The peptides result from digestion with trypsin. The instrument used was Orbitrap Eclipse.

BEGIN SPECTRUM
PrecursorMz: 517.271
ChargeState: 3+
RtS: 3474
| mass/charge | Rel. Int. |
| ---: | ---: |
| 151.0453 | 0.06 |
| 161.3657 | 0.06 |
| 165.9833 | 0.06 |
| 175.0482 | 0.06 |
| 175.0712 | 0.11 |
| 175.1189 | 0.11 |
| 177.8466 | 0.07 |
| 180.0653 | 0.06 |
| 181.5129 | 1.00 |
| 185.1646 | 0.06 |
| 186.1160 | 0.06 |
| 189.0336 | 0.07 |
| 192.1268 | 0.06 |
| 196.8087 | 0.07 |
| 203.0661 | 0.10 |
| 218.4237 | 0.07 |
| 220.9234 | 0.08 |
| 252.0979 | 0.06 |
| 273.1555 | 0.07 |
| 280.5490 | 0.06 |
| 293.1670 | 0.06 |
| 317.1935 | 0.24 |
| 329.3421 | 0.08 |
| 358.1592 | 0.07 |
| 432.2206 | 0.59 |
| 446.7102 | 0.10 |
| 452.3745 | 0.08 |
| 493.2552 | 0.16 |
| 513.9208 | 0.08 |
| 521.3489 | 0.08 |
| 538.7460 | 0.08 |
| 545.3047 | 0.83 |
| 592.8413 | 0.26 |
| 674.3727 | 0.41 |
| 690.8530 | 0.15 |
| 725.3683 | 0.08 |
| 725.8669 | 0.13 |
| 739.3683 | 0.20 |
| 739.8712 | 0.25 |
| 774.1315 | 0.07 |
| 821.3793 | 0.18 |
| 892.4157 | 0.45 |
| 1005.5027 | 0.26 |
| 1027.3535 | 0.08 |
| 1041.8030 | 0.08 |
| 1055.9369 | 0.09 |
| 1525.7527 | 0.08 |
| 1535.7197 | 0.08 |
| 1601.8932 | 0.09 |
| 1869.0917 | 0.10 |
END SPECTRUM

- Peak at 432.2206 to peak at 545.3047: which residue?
  Gap of 113.0841 observed, consistent with residue mass 113.0841 for leucine or isoleucine (L/I).

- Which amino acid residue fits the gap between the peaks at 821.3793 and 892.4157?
  Delta = 71.0364; match: alanine (A) (residue mass 71.0371).

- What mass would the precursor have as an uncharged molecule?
  Applying (m/z − 1.00728) × 3 yields 1548.791 Da.

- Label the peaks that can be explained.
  [(175.1189, "y1 +R"), (317.1935, "y3 +AA"), (432.2206, "y4 +D"), (545.3047, "y5 +L"), (273.1555, "y5++"), (592.8413, "y11++"), (674.3727, "y12++ +Y"), (203.0661, "b2 +DS"), (821.3793, "b7"), (892.4157, "b8 +A"), (446.7102, "b8++"), (1005.5027, "b9 +I"), (175.0712, "a2")]

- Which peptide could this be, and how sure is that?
  1) DSYLRADAILDAAR (very high)

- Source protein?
  Uncharacterized protein (CHLRE_06g278098v5, A0A2K3DNT9), residues 58 to 71.